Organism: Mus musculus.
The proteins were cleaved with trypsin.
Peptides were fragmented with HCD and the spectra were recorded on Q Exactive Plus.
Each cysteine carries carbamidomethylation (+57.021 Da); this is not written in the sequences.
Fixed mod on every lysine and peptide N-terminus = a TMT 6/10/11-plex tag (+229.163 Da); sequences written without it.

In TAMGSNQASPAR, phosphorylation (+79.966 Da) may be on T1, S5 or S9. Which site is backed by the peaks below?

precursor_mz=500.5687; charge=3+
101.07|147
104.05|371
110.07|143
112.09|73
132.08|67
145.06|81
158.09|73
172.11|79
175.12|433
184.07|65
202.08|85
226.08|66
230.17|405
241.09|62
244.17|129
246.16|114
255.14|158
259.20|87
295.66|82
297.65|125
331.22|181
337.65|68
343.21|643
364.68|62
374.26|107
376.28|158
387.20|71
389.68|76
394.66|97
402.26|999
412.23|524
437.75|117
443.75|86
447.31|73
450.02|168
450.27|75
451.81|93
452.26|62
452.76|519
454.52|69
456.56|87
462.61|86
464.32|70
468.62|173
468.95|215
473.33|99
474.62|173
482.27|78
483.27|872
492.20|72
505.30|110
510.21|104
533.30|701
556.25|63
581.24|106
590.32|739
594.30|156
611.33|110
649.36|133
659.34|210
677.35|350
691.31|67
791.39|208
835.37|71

Site assignment: S9 (TAMGSNQAS[Phospho]PAR). For y5 at 581.24, b5 at 677.35 and b6 at 791.39, S9 gives a match and placement on S5 gives none. Looking at b2 at 402.26, b3 at 533.30 and b4 at 590.32, the match is with S9, not with T1.

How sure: 99%
Identified fragments: 175.12 y1 | 246.16 y2 | 343.21 y3 | 172.11 y3^2+ | 510.21 y4 | 581.24 y5 | 331.22 b1 | 402.26 b2 | 533.30 b3 | 590.32 b4 | 677.35 b5 | 791.39 b6 | 158.09 y1-NH3 | 412.23 y4-H3PO4 | 492.20 y4-H2O | 483.27 y5-H3PO4 | 611.33 y6-H3PO4 | 659.34 b5-H2O | 374.26 a2 | 505.30 a3 | 649.36 a5 | 145.06 internal GS | 184.07 internal SN-H2O | 202.08 internal SN | 101.07 imm Q | 104.05 imm M | 112.09 imm R-NH3 | 230.17 whole tag